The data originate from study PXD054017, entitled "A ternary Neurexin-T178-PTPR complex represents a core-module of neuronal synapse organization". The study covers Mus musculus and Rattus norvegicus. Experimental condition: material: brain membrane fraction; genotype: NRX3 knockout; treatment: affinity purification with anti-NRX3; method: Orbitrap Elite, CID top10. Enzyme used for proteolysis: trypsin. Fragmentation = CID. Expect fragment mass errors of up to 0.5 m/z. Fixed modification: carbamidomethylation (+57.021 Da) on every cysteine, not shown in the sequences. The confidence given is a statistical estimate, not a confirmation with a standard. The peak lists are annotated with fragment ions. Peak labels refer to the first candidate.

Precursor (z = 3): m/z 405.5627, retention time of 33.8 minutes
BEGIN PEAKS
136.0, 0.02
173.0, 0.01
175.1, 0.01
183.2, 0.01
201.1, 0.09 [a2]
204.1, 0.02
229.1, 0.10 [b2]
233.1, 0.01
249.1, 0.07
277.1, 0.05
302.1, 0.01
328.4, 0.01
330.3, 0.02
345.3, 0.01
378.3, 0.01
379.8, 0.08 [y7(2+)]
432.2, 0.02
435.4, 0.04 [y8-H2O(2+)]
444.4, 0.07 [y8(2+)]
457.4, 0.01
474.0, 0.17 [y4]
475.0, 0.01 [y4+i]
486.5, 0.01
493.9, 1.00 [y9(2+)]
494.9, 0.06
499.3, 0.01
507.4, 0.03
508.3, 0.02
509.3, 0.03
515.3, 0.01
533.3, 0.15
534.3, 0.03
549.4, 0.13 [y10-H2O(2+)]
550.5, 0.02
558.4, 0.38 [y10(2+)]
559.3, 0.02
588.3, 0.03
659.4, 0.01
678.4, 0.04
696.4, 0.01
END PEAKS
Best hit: VEVEVGKEGLR, probability 0.99
Mods: none
Chemical formula: C52H91N15O18
Calculated mass: 1213.6667 Da
Share of listed intensity explained: 72%
Bonds covered: 5 of 10
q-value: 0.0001